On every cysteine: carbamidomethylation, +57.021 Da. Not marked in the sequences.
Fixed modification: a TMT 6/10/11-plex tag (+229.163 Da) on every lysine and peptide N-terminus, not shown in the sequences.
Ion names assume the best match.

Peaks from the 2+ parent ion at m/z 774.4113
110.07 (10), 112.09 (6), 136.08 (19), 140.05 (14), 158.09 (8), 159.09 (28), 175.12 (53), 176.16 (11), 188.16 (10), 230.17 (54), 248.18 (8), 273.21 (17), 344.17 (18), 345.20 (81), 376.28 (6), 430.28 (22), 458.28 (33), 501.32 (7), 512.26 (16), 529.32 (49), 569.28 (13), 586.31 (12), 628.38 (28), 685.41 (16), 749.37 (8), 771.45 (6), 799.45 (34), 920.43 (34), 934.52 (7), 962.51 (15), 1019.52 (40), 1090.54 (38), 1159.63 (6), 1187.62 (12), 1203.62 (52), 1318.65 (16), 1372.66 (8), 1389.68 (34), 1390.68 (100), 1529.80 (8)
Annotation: immonium R-NH3 (112.09), immonium Y (136.08), y1-NH3 (158.09), immonium W (159.09), y1 (175.12), whole tag (230.17), y2-NH3 (344.17), b1 (345.20), a2 (430.28), b2 (458.28), a3 (501.32), y4-NH3 (512.26), b3 (529.32), y5-NH3 (569.28), y5 (586.31), b4 (628.38), b5 (685.41), y6 (749.37), a6 (771.45), b6 (799.45), y8 (920.43), a7 (934.52), b7 (962.51), y10 (1090.54), a10 (1159.63), b10 (1187.62), y11 (1203.62)
Best hit: DIAVGNYGPAWR
Certainty: very strong, 99%
Matched intensity: 71%; Organism: Nematostella vectensis; Measured neutral mass: 1546.808 Da; Residues whose order the peaks leave open: G8-A10

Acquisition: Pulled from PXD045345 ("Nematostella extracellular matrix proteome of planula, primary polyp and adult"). organism=Nematostella vectensis. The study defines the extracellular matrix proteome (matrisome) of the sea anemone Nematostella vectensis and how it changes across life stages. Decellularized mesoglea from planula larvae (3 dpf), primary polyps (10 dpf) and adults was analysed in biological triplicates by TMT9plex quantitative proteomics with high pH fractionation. The sample: material: decellularized mesoglea (extracellular matrix). Protease for the digest: trypsin. The instrument used was Q Exactive.